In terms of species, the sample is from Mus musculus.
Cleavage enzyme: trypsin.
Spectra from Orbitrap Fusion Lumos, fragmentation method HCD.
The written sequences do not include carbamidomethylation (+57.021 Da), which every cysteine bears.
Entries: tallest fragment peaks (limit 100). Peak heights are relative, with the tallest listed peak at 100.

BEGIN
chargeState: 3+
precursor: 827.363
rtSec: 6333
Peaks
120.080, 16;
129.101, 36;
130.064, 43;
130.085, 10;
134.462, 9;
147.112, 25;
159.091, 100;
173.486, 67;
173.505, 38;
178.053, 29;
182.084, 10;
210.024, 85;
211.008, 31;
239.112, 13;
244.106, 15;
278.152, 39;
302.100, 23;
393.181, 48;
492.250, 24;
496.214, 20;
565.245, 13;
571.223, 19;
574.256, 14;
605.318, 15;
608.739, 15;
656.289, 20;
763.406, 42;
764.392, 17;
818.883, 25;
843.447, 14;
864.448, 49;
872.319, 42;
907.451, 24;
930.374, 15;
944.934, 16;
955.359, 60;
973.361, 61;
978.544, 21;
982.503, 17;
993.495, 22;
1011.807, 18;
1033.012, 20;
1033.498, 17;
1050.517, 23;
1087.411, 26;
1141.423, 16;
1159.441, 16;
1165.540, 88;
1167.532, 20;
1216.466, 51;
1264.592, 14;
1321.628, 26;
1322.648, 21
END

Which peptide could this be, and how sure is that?
HTQESCETWGVN[Deamidated]GETGTLVDMK
Reliability: 0.99
Other possibilities: nothing close

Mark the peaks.
129.101 [y1-H2O]; 130.085 [y1-NH3]; 147.112 [y1]; 159.091 [immonium W]; 239.112 [b2]; 244.106 [internal-WG]; 278.152 [y2]; 302.100 [internal-N[Deamidated]GE]; 393.181 [y3]; 492.250 [y4]; 496.214 [b4]; 565.245 [b5-H2O]; 571.223 [b9-H2O^2+]; 608.739 [b10^2+]; 763.406 [y7]; 864.448 [y8]; 872.319 [b7]; 955.359 [b8-H2O]; 973.361 [b8]; 993.495 [y9]; 1033.498 [y10-NH3]; 1050.517 [y10]; 1141.423 [b9-H2O]; 1159.441 [b9]; 1165.540 [y11]; 1216.466 [b10]; 1264.592 [y12]; 1321.628 [y13]

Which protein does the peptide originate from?
T-complex protein 1 subunit gamma (Cct3, P80318), residues 470 to 491.